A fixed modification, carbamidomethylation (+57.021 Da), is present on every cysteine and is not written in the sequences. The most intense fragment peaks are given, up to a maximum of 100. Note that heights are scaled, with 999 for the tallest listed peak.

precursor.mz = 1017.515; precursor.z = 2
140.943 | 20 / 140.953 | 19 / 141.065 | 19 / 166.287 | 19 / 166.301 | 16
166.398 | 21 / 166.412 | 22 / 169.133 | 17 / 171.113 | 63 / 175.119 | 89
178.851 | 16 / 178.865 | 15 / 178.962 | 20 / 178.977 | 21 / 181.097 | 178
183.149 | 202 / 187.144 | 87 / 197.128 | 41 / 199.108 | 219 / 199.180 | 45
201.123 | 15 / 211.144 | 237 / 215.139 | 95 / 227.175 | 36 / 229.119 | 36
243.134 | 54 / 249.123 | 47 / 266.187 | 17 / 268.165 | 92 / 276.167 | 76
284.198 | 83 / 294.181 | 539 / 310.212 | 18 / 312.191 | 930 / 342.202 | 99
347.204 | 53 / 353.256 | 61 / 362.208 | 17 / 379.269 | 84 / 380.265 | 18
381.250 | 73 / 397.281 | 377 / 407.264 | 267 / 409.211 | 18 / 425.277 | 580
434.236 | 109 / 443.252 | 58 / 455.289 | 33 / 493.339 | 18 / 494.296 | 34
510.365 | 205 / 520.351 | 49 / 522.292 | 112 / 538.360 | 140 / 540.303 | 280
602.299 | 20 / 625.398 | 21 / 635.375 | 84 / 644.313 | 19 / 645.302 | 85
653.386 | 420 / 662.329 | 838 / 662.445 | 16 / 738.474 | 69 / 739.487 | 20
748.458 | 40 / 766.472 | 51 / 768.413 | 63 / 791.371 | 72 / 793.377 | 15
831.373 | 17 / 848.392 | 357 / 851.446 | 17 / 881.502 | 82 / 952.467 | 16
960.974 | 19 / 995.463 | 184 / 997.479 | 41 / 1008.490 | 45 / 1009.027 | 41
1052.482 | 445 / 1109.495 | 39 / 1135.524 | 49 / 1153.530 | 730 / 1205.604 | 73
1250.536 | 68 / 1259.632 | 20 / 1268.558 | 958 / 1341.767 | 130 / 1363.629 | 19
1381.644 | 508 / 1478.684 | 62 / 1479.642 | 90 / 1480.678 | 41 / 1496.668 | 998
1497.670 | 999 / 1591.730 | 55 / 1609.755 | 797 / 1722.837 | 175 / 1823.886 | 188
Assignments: 1497.67 (y14 13C), 1496.67 (y14), 1268.56 (y12), 312.19 (b3), 662.33 (y6), 1609.76 (y15), 1153.53 (y11), 425.28 (b4), 294.18 (b3-H2O), 1381.64 (y13), 1052.48 (y10), 653.39 (b6), 397.28 (a4), 848.39 (y8), 540.30 (int. PTIID), 407.26 (b4-H2O), 211.14 (b2), 199.11 (int. PT), 510.37 (a5), 183.15 (a2), 1823.89 (y17), 995.46 (y9), 181.10 (int. PT-H2O), 1722.84 (y16), 538.36 (b5), 434.24 (y4), 342.20 (int. IID), 215.14 (int. TI), 1479.64 (y14-NH3), 175.12 (y1), 187.14 (int. TI-CO), 645.30 (y6-NH3), 635.38 (b6-H2O), 284.20 (a3), 881.50 (b8), 276.17 (y2), 791.37 (y7), 738.47 (a7), 1250.54 (y12-H2O), 171.11 (int. PT-CO), 443.25 (int. TIID), 1591.73 (y15-H2O), 347.20 (y3), 766.47 (b7), 1135.52 (y11-H2O), 520.35 (b5-H2O), 199.18 (int. II-CO), 197.13 (int. TI-H2O), 748.46 (b7-H2O), 227.18 (int. II), 229.12 (int. ID), 455.29 (int. IIDI), 960.97 (y18^2), 644.31 (y6-H2O), 1363.63 (y13-H2O), 831.37 (y8-NH3), 952.47 (y18-NH3^2), 201.12 (int. ID-CO)
Top hit: LPTIIDIDTGFGEPMSATR, 99%
Calculated mass: 2033.0139 Da | Order not shown by the fragments: P14-M15

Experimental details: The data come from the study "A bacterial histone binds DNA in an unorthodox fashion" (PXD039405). Experimental condition: organism: Bdellovibrio bacteriovorus; material: cells; extract: whole cell extract; method: Q Exactive, HCD, 120 min gradient. Cleaved with trypsin. Precursors were fragmented using HCD.